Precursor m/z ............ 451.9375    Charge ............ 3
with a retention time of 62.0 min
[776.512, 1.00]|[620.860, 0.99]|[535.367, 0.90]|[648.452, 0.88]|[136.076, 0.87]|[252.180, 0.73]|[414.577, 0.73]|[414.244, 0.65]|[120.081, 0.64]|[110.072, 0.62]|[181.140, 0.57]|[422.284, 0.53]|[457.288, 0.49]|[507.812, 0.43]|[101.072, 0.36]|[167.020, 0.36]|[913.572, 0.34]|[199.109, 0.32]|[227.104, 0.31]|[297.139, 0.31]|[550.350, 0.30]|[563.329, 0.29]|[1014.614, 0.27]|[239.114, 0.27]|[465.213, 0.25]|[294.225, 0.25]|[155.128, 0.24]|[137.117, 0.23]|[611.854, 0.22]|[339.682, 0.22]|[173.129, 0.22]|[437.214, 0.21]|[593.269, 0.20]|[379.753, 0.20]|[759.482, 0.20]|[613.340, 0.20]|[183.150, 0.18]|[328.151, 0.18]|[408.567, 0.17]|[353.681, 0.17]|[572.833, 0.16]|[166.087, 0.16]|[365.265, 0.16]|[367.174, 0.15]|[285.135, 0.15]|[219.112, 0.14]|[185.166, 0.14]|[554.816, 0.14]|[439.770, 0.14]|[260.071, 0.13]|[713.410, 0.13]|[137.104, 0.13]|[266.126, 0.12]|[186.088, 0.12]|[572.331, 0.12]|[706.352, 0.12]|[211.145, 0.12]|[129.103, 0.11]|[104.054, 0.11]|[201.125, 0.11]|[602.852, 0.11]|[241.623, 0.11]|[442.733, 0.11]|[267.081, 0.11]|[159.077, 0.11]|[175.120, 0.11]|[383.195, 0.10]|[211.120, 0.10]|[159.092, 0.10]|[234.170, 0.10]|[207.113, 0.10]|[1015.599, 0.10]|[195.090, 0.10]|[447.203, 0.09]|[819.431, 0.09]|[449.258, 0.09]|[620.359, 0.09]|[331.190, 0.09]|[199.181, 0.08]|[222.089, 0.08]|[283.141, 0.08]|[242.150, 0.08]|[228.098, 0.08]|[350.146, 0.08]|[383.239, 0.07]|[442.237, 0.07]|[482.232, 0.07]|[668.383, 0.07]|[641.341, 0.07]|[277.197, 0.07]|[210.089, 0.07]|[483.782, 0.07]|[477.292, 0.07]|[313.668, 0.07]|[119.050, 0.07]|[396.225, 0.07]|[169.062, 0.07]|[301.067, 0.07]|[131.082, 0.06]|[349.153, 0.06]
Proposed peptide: LPETHQLLQLR(+6.02) (firm)
Modified residues: a heavy SILAC label on R11; Precursor mass error: +2.6 ppm; Explained intensity: 51%; Protein match: Heme A synthase COX15 (COX15, Q7KZN9); Taxon: Homo sapiens; Neutral mass: 1352.791 Da
Fragment ions:
mz,ion
181.14,y(1) +R(+6.02)
294.23,y(2) +L
422.28,y(3) +Q
535.37,y(4) +L
648.45,y(5) +L
776.51,y(6) +Q
913.57,y(7) +H
457.29,y(7)(2+)
1014.61,y(8) +T
507.81,y(8)(2+)
572.33,y(9)(2+) +E
620.86,y(10)(2+) +P
414.24,y(10)(3+)
211.15,b(2) +LP
706.35,b(6)
353.68,b(6)(2+)
819.43,b(7) +L
277.20,y(2)-17
759.48,y(6)-17
563.33,y(9)-18(2+)
611.85,y(10)-18(2+)
183.15,a(2)
328.15,int(PET)
367.17,int(THQ)
465.21,int(PETH)
593.27,int(PETHQ)
101.07,imm Q
110.07,imm H
414.58,y(10)(3+) isotope
572.83,y(9)(2+) isotope

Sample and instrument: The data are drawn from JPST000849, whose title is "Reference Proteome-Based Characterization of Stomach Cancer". Species of origin: Homo sapiens. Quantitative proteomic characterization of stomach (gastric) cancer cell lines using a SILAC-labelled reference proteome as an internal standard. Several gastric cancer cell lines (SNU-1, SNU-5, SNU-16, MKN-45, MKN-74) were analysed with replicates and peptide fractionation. The sample: strain: SNU-16; material: cells; health: stomach cancer; fraction: fraction 6. Digestion was done with trypsin. MS/MS on Q Exactive, fragmentation by HCD.